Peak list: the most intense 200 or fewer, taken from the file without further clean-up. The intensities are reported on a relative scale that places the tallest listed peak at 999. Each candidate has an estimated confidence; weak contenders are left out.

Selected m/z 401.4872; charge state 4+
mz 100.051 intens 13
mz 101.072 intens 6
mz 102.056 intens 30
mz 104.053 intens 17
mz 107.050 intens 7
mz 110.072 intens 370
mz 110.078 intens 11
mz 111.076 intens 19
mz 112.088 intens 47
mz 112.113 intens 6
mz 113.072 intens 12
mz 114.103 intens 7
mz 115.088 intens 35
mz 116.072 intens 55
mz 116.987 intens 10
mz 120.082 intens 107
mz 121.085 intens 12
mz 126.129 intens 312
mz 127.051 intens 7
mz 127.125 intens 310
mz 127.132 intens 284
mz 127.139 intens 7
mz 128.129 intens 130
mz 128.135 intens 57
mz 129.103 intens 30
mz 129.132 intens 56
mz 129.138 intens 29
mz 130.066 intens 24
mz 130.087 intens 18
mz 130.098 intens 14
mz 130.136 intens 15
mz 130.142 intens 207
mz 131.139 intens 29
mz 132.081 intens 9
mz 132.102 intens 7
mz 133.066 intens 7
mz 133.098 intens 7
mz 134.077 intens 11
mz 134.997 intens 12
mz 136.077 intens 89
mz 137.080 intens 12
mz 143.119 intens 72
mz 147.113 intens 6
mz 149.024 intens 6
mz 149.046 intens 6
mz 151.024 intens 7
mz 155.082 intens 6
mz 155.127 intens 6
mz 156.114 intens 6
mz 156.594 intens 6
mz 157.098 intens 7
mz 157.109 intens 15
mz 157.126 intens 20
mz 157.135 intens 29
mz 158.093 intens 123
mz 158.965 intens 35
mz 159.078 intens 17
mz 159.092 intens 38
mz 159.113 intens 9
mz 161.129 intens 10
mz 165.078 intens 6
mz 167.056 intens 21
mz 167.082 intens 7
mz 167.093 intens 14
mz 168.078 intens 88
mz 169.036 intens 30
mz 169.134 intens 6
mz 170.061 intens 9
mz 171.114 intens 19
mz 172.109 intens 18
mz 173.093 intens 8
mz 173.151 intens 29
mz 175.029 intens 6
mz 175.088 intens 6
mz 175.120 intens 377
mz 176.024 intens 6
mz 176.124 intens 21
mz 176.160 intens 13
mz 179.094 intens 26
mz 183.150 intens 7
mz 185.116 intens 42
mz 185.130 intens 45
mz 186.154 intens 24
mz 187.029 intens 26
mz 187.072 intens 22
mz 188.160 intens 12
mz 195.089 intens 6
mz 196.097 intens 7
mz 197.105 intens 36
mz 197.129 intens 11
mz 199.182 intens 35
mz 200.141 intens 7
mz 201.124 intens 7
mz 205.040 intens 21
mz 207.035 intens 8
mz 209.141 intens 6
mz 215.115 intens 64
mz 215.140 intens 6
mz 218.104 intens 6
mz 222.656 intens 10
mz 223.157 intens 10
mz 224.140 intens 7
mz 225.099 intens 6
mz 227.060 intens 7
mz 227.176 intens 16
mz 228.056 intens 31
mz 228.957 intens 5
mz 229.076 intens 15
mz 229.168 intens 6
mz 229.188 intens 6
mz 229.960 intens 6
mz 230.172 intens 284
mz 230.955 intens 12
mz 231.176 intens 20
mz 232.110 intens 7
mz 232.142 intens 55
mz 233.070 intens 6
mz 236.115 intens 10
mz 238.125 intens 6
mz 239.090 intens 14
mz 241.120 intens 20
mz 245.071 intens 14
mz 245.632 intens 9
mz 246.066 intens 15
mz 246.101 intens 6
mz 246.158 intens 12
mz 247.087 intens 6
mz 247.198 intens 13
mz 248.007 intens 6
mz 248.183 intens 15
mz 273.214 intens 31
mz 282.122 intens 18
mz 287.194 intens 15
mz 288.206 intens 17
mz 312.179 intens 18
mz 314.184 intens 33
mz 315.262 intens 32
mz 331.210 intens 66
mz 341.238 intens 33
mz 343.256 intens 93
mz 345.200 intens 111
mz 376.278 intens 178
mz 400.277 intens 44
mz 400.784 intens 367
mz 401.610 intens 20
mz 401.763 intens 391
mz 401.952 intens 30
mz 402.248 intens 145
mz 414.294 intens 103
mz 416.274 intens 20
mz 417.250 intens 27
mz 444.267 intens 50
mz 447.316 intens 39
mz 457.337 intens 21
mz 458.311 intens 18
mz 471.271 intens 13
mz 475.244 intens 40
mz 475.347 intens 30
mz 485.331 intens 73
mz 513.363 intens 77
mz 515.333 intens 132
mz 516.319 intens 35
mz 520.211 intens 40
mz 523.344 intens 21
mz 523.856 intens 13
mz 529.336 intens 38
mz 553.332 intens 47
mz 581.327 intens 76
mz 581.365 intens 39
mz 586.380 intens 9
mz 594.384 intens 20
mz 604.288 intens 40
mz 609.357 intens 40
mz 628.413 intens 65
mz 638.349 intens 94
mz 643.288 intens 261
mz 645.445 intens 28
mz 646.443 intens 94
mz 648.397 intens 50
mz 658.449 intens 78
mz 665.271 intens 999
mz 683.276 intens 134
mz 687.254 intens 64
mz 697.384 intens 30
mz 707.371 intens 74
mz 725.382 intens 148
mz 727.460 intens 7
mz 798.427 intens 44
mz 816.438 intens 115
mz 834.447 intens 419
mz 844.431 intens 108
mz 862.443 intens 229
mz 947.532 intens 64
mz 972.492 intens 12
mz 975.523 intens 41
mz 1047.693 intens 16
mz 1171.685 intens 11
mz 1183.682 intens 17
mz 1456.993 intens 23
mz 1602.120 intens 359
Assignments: y1 +R = 175.120 | y2 +G = 232.142 | y3 +V = 331.210 | y5 +LA = 515.333 | y6 +L = 628.413 | b1 +[+229.1629]-D = 345.200 | b2 +V = 444.267 | b3 +H = 581.327 | b4 +G = 638.349 | b5 +S = 725.382 | b6 +H = 862.443 | b7 +L = 975.523 | y1-H2O = 157.109 | y1-NH3 = 158.093 | y2-NH3 = 215.115 | y3-NH3 = 314.184 | b5-H2O = 707.371 | b6-H2O = 844.431 | b9-H2O = 1183.682 | a2 = 416.274 | a3 = 553.332 | a5 = 697.384 | a6 = 834.447 | a7 = 947.532 | internal HGS = 282.122 | imm(H) = 110.072 | imm(R-NH3) = 112.088 | intact tag = 230.172 | tag reporter = 126.129 | tag reporter = 127.125 | tag reporter = 127.132 | tag reporter = 127.139 | tag reporter = 128.129 | tag reporter = 128.135 | tag reporter = 129.132 | tag reporter = 129.138 | tag reporter = 130.136 | tag reporter = 130.142 | tag reporter = 131.139 | imm(H) isotope = 111.076 | y1 isotope = 176.124 | intact tag isotope = 231.176
Best match: [+229.1629]-DVHGSHLLLAVGR
Estimated confidence: confident, 99%
Modified residues: a TMT 6/10/11-plex tag on the N-terminus | Calculated monoisotopic mass: 1601.9205 Da | Precursor mass error: -0.5 ppm | Explained intensity: 43% | Observed mass: 1601.920 Da | Residues whose order the peaks leave open: L9-A10

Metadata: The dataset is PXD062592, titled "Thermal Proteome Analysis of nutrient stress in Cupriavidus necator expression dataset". Sample source (organism): Cupriavidus necator H16. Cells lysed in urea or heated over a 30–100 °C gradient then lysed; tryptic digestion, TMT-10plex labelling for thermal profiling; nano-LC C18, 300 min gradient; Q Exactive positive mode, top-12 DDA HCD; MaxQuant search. For digestion, trypsin was used. Run on Q Exactive. Note that fragments of known charge are reported as if singly charged.